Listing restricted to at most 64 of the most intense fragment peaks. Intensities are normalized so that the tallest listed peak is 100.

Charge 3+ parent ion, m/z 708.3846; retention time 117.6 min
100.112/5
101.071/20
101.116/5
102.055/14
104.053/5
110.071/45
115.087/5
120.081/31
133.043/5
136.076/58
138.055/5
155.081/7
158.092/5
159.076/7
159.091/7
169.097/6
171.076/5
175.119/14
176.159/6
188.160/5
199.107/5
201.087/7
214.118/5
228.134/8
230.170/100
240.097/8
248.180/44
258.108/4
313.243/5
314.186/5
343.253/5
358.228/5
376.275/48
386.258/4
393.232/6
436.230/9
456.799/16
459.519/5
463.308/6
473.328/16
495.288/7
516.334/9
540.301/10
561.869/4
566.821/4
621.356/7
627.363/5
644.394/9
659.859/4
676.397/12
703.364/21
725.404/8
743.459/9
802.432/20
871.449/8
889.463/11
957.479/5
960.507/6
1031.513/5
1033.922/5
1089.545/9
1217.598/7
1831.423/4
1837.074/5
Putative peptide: (tmt)-YFYVSAEQVVQGM(ox)K(tmt) 90%
Modified residues: a TMT 6/10/11-plex tag on the N-terminus, oxidation on M13 and a TMT 6/10/11-plex tag on K14
Elemental formula: C92[13C]8H153N19[15N]2O27S
Error: +6.8 ppm
Explained intensity: 52%
Backbone bonds with an ion: 9 of 13
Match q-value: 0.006
Source protein: Thioredoxin domain-containing protein 12 (Txndc12, Q9CQU0)
Protein positions: 137-150
Organism: Mus musculus
Matched peaks:
100.112/5 "n/a"
101.071/20 "immonium Q"
101.116/5 "n/a"
102.055/14 "immonium E"
104.053/5 "immonium M"
110.071/45 "n/a"
115.087/5 "n/a"
120.081/31 "immonium F"
133.043/5 "n/a"
136.076/58 "immonium Y"
138.055/5 "n/a"
155.081/7 "n/a"
158.092/5 "n/a"
159.076/7 "n/a"
159.091/7 "n/a"
169.097/6 "n/a"
171.076/5 "n/a"
175.119/14 "n/a"
176.159/6 "n/a"
188.160/5 "n/a"
199.107/5 "n/a"
201.087/7 "n/a"
214.118/5 "n/a"
228.134/8 "n/a"
230.170/100 "cleaved tag"
240.097/8 "n/a"
248.180/44 "n/a"
258.108/4 "n/a"
313.243/5 "n/a"
314.186/5 "n/a"
343.253/5 "n/a"
358.228/5 "n/a"
376.275/48 "y1"
386.258/4 "n/a"
393.232/6 "b1"
436.230/9 "n/a"
456.799/16 "n/a"
459.519/5 "n/a"
463.308/6 "n/a"
473.328/16 "n/a"
495.288/7 "n/a"
516.334/9 "y3-CH4SO"
540.301/10 "b2"
561.869/4 "n/a"
566.821/4 "n/a"
621.356/7 "n/a"
627.363/5 "n/a"
644.394/9 "y4-CH4SO"
659.859/4 "n/a"
676.397/12 "n/a"
703.364/21 "b3"
725.404/8 "n/a"
743.459/9 "y5-CH4SO"
802.432/20 "b4"
871.449/8 "b5-H2O"
889.463/11 "b5"
957.479/5 "n/a"
960.507/6 "b6"
1031.513/5 "n/a"
1033.922/5 "n/a"
1089.545/9 "b7"
1217.598/7 "b8"
1831.423/4 "n/a"
1837.074/5 "n/a"

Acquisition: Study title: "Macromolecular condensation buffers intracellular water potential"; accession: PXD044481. The sample was obtained from Mus musculus. Sample details: material: primary lung fibroblasts; tmt channels: control, hypoosmotic, hyperosmotic, low temperature, high temperature (duplicates) mixed in one run. The enzyme used for digestion was trypsin. The spectra come from Q Exactive, and fragmentation was by HCD.